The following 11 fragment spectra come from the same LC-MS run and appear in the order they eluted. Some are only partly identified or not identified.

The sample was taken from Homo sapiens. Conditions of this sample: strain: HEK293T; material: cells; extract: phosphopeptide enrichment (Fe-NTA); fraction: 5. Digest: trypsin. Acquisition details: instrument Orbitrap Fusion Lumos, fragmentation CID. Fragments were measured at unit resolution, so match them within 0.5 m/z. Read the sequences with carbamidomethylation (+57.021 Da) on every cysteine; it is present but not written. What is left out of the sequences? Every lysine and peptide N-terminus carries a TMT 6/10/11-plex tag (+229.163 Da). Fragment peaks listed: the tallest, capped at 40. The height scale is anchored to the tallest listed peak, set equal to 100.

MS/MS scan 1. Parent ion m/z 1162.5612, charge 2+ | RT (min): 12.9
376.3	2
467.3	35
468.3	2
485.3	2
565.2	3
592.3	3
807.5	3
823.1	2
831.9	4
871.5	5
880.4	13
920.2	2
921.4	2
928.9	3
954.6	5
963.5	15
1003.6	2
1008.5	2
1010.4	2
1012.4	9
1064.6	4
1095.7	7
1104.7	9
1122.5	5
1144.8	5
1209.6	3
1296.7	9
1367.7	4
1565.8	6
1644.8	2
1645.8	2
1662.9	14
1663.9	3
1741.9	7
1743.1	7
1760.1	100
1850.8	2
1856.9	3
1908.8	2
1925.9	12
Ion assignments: 376.3 (y1), 592.3 (y3), 807.5 (y5), 1008.5 (y7), 1095.7 (y8), 1209.6 (y9), 1296.7 (y10), 1367.7 (y11), 1565.8 (y13), 1662.9 (y14), 831.9 (y14(2+)), 1760.1 (y15), 880.4 (y15(2+)), 1012.4 (y17(2+)), 565.2 (b3), 1644.8 (y14-H2O), 823.1 (y14-H2O(2+)), 1741.9 (y15-H2O), 871.5 (y15-H2O(2+)), 1925.9 (y17-H3PO4), 963.5 (y17-H3PO4(2+)), 1003.6 (y17-H2O(2+)), 467.3 (b3-H3PO4), 1850.8 (b17-H3PO4), 468.3 (b3-H3PO4 M+1), 1663.9 (y14 M+1), 1743.1 (y15-H2O M+1)
Rank 1: APS[Phospho]PPPTASNSSNSQSEK
P(correct): 98%
Stretches of unproven order: P2-S3, P6-T7, S12-N13, S14-Q15, S16-E17

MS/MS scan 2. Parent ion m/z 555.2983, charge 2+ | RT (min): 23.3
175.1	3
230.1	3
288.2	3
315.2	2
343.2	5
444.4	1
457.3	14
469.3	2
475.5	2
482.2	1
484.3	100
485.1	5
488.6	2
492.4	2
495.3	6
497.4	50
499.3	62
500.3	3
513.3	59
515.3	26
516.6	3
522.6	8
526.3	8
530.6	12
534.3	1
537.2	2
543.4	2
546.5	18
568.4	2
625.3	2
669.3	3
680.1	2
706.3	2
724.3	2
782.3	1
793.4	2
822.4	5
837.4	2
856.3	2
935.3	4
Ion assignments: 175.1 (y1), 288.2 (y2), 499.3 (y4), 343.2 (b1), 822.4 (b5), 935.3 (b6), 568.4 (y5-H3PO4), 669.3 (y6-H3PO4), 513.3 (b3-H3PO4), 837.4 (b6-H3PO4), 546.5 (parent-H2O(2+)), 500.3 (y4 M+1)
Rank 1: ITS[Phospho]PNIR
P(correct): 99%
Stretches of unproven order: T2-S3, P4-N5

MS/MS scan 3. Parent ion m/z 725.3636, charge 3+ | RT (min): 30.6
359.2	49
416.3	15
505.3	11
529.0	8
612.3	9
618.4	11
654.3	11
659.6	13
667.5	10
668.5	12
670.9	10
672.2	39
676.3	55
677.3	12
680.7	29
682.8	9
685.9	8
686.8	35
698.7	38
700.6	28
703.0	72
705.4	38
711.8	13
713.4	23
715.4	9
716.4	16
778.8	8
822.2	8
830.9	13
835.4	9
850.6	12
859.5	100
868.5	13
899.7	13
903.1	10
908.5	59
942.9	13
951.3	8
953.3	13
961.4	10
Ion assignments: 359.2 (y3), 672.2 (y6), 416.3 (b2), 612.3 (b4), 668.5 (b10(2+)), 908.5 (b14(2+)), 654.3 (y6-H2O), 703.0 (b11-H3PO4(2+)), 859.5 (b14-H3PO4(2+)), 903.1 (b15-H3PO4(2+)), 942.9 (b15-H2O(2+))
Rank 1: SVPVNNLPERS[Phospho]PTDSPR
P(correct): 98%
Stretches of unproven order: S1-V2, P3-V4, N5-R10, P12-D14, S15-R17

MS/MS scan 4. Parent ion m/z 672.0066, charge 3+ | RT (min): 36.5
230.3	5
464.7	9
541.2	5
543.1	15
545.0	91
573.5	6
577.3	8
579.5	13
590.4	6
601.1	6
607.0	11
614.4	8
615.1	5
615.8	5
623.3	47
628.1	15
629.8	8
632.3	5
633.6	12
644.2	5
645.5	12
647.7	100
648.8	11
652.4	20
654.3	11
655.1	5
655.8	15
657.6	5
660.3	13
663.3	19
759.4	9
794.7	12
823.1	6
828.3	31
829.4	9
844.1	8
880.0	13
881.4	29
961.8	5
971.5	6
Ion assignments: 577.3 (y3), 545.0 (y7(2+)), 573.5 (b3), 644.2 (b4), 759.4 (b5), 590.4 (b8(2+)), 579.5 (y8-H3PO4(2+)), 794.7 (y12-H3PO4(2+)), 828.3 (b6-H3PO4), 541.2 (b8-H3PO4(2+)), 829.4 (b6-H3PO4 M+1)
Rank 1: VMLADS[Phospho]PREESNK
P(correct): 98%
Stretches of unproven order: V1-L3, P7-R8, S11-K13

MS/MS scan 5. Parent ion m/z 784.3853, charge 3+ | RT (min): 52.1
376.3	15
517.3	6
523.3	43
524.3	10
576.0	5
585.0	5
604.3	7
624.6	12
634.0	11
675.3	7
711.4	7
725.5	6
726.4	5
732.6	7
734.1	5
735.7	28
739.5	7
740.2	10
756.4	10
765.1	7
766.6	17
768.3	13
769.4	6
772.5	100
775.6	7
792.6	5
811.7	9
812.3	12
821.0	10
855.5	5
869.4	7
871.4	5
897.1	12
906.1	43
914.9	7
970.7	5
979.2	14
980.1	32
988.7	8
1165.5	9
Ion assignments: 376.3 (y1), 523.3 (y2), 711.4 (y4), 768.3 (y5), 869.4 (y6), 775.6 (y12(2+)), 517.3 (b3), 604.3 (b4), 1165.5 (b9), 634.0 (b10(2+)), 821.0 (b14(2+)), 914.9 (b16(2+)), 871.4 (b7-H3PO4), 855.5 (b15-H2O(2+)), 906.1 (b16-H2O(2+)), 812.3 (b14-H2O(2+) or b14-NH3(2+)), 524.3 (y2 M+1), 769.4 (y5 M+1)
Rank 1: SAESPTS[Phospho]PVTSETGSTFK
P(correct): 70%
Lower-ranked matches: SAESPTSPVTS[Phospho]ETGSTFK 10%; SAES[Phospho]PTSPVTSETGSTFK 5%; SAESPT[Phospho]SPVTSETGSTFK 5%
Too few site-determining ions to place the modification firmly.

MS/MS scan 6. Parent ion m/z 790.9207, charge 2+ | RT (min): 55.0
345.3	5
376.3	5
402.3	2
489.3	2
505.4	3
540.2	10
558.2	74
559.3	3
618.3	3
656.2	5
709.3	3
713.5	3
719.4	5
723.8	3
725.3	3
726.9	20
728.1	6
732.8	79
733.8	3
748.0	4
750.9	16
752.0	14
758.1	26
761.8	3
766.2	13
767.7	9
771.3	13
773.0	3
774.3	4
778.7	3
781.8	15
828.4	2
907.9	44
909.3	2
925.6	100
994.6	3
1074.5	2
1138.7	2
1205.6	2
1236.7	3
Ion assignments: 376.3 (y1), 505.4 (y2), 618.3 (y3), 828.4 (y5), 925.6 (y6), 1236.7 (y9), 345.3 (b1), 402.3 (b2), 489.3 (b3), 656.2 (b4), 1205.6 (b9), 713.5 (y4-H2O), 994.6 (y7-H3PO4), 1074.5 (y7-H2O), 1138.7 (y9-H3PO4), 558.2 (b4-H3PO4), 725.3 (a5), 781.8 (parent-H2O(2+)), 559.3 (b4-H3PO4 M+1)
Rank 1: DGSS[Phospho]PPLLEK
P(correct): 98%
Stretches of unproven order: P6-L7

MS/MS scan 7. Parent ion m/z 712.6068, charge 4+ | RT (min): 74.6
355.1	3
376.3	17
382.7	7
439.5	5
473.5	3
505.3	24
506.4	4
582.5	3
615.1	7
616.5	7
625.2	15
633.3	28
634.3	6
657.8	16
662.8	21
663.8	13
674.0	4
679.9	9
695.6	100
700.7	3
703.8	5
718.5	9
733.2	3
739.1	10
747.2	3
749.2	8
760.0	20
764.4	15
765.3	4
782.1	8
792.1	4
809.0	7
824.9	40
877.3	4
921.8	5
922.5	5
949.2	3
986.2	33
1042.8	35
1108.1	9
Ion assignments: 376.3 (y1), 505.3 (y2), 633.3 (y3), 764.4 (y4), 382.7 (y4(2+)), 439.5 (y5(2+)), 733.2 (b5), 718.5 (b9(2+)), 986.2 (b13(2+)), 1042.8 (b14(2+)), 1108.1 (b15(2+)), 657.8 (y9-H3PO4(2+)), 760.0 (b10-H3PO4(2+)), 506.4 (y2 M+1), 634.3 (y3 M+1), 765.3 (y4 M+1)
Rank 1: SMVDASEEKT[Phospho]PEQIMQEK
P(correct): 90%
Lower-ranked matches: SMVDAS[Phospho]EEKTPEQIMQEK 10%
Too few site-determining ions to place the modification firmly.
Stretches of unproven order: S1-A5, S6-K9, T10-Q13

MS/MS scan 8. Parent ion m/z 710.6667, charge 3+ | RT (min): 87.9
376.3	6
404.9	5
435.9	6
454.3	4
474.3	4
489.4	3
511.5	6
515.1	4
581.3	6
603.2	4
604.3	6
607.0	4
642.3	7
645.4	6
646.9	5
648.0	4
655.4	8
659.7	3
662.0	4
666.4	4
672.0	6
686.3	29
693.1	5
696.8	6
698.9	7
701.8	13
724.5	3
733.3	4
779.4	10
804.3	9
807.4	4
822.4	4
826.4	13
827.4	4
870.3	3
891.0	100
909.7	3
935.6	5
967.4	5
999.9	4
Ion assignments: 826.4 (b6), 935.6 (b15(2+)), 804.3 (b13-H2O(2+)), 827.4 (b6 M+1)
Rank 1: SPTPTLPLSTSS[Phospho]FDEQN
P(correct): 25%
Lower-ranked matches: SPTPTLPLSTS[Phospho]SFDEQN 25%; SPTPT[Phospho]LPLSTSSFDEQN 5%
Too few site-determining ions to place the modification firmly.

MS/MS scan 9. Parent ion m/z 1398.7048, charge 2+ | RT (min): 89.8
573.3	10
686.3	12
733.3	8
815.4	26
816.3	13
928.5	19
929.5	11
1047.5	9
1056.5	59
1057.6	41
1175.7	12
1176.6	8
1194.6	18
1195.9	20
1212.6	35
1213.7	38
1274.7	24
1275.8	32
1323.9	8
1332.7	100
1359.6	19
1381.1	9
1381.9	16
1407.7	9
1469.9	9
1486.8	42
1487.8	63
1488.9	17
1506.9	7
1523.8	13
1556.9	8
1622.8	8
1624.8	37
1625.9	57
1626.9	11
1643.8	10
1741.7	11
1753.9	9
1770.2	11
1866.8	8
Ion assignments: 733.3 (y4), 1047.5 (y7), 1175.7 (y8), 1274.7 (y9), 1486.8 (y11), 573.3 (b3), 686.3 (b4), 815.4 (b5), 928.5 (b6), 1056.5 (b7), 1407.7 (b10), 1212.6 (b9-H3PO4), 1523.8 (b12-H3PO4), 816.3 (b5 M+1), 929.5 (b6 M+1), 1057.6 (b7 M+1)
Rank 1: NTQIELQSS[Phospho]PDVQNSLLEDK
P(correct): 80%
Lower-ranked matches: NTQIELQS[Phospho]SPDVQNSLLEDK 20%
Too few site-determining ions to place the modification firmly.

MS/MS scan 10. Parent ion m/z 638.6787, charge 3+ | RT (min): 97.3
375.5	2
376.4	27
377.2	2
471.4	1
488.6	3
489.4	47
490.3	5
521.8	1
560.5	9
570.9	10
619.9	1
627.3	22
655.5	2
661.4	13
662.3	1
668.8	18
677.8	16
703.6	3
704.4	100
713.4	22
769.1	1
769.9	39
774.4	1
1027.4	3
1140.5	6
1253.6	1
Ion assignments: 376.4 (y1), 489.4 (y2), 560.5 (y3), 661.4 (y4), 1027.4 (b7), 1140.5 (b8), 570.9 (b8(2+)), 1253.6 (b9), 627.3 (b9(2+)), 677.8 (b10(2+)), 713.4 (b11(2+)), 769.9 (b12(2+)), 471.4 (y2-H2O), 668.8 (b10-H2O(2+)), 704.4 (b11-H2O(2+)), 377.2 (y1 M+1), 490.3 (y2 M+1), 662.3 (y4 M+1)
Rank 1: GSIS[Phospho]EDELITAIK
P(correct): 55%
Lower-ranked matches: GS[Phospho]ISEDELITAIK 40%
Too few site-determining ions to place the modification firmly.

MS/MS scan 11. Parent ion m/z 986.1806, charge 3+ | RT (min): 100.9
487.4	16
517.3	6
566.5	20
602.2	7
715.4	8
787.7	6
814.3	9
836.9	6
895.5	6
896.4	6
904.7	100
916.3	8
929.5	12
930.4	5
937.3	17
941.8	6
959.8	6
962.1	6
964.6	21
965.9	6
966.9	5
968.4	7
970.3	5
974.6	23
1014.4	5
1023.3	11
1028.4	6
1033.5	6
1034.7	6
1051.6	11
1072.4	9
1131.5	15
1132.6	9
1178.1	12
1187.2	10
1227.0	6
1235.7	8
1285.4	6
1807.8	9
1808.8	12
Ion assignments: 487.4 (y4), 602.2 (y5), 715.4 (y6), 814.3 (y7), 929.5 (y8), 1028.4 (y9), 1807.8 (y16), 904.7 (y16(2+)), 836.9 (b13(2+)), 1014.4 (b16(2+)), 1178.1 (b19(2+)), 1235.7 (b20(2+)), 895.5 (y16-H2O(2+)), 1051.6 (b8-H3PO4), 1131.5 (b8-H2O), 787.7 (b13-H3PO4(2+)), 916.3 (b15-H3PO4(2+)), 965.9 (b16-H3PO4(2+)), 1023.3 (b17-H3PO4(2+)), 566.5 (b8-H2O(2+) or b3-H3PO4), 1072.4 (b17(2+) or b18-H3PO4(2+)), 930.4 (y8 M+1), 1132.6 (b8-H2O M+1), 1808.8 (y16 M+1)
Rank 1: RT[Phospho]PSLALTPPQAEQEVDVLDVNVR
P(correct): 60%
Lower-ranked matches: RTPSLALT[Phospho]PPQAEQEVDVLDVNVR 20%; RTPS[Phospho]LALTPPQAEQEVDVLDVNVR 10%
Too few site-determining ions to place the modification firmly.